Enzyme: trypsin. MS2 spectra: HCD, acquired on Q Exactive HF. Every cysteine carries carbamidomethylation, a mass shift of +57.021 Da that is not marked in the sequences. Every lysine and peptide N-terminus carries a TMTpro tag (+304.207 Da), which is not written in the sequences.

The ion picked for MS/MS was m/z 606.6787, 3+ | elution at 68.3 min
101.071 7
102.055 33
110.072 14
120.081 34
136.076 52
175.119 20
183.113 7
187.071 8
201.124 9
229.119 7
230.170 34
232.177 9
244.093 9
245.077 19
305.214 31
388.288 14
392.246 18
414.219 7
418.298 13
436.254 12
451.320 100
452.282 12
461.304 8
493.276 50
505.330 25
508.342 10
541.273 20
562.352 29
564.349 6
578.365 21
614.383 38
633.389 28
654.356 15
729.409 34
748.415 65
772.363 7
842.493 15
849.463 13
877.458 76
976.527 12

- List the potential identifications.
  SLGADEVLDYK
Confidence: 0.99
Lower-ranked matches: n/a

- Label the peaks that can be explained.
  immonium E at 102.06 | immonium Y at 136.08 | int. AD at 187.07 | int. EV-CO at 201.12 | int. EV at 229.12 | int. GAD at 244.09 | int. DE at 245.08 | whole tag at 305.21 | b1 at 392.25 | y1 at 451.32 | b2 at 505.33 | b3 at 562.35 | y2 at 614.38 | b4 at 633.39 | y3 at 729.41 | b5 at 748.42 | y4 at 842.49 | a6 at 849.46 | b6 at 877.46 | b7 at 976.53

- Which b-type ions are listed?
  b1, b2, b3, b4, b5, b6 and b7.

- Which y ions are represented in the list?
  y1, y2, y3 and y4.

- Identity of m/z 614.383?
  The ion at m/z 614.383 is y2, corresponding to the last 2 residues (YK), charge 1+.

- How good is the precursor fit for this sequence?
  With a calculated m/z of 606.6762, the error comes to +4.1 ppm.